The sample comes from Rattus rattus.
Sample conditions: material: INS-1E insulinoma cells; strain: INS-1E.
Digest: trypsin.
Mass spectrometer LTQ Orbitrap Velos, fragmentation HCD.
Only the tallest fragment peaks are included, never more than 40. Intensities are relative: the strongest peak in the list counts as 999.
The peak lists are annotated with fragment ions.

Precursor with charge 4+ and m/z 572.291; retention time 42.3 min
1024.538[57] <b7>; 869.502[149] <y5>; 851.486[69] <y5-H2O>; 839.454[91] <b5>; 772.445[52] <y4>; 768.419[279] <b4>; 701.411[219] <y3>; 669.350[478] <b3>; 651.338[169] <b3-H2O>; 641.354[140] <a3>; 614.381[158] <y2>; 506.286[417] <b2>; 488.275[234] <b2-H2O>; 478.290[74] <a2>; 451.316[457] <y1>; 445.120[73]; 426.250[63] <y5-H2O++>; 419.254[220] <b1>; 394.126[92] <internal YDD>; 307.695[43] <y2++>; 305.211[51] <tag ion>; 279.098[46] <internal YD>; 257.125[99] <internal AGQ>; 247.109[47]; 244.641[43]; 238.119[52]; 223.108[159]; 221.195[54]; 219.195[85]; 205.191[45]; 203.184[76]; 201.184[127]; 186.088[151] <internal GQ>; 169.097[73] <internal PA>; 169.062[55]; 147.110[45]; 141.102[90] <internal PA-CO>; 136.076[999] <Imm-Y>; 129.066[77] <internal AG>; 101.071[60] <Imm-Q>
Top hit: [iTRAQ8plex]-NSYVAGQYDDPASYK[iTRAQ8plex] (very high, 99%)
Elemental formula: C88[13C]14H152N24[15N]2O33 | Theoretical neutral mass: 2285.1426 Da | Matched intensity: 86% | Bond coverage: 11 of 14 | Source protein: Glucose-6-phosphate 1-dehydrogenase (G6pdx, P05370) | Protein positions: 105-119 | Order taken from the database: G6-Q7, Y8-D10